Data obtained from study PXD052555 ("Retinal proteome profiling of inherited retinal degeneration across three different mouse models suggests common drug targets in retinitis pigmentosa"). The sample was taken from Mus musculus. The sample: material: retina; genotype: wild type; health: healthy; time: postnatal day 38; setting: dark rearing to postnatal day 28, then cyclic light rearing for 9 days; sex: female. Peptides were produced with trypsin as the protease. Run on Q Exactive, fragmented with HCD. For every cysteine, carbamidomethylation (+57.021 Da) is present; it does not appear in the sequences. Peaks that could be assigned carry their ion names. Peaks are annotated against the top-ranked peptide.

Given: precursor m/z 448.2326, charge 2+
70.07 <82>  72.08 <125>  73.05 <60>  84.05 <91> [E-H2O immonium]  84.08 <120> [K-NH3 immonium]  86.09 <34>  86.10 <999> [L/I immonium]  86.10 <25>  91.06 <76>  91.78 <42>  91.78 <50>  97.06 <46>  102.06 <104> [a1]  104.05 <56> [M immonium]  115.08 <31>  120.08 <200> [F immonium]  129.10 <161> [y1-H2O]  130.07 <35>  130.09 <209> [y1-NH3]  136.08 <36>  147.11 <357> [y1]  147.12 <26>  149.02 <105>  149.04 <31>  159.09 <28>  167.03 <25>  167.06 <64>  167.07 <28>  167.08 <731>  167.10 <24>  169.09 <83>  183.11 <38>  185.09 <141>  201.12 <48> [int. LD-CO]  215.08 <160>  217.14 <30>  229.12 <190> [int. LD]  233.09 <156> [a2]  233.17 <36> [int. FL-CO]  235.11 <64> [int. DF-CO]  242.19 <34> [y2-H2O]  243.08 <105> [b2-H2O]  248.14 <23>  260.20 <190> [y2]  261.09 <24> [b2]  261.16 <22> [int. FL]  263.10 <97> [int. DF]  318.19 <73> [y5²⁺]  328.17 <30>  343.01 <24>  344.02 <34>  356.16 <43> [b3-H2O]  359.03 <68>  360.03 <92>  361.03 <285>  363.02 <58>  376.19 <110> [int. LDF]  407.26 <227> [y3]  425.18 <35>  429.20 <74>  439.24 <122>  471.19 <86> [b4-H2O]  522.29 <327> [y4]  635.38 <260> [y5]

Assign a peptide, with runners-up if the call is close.
#1 EMLDFLK | 98%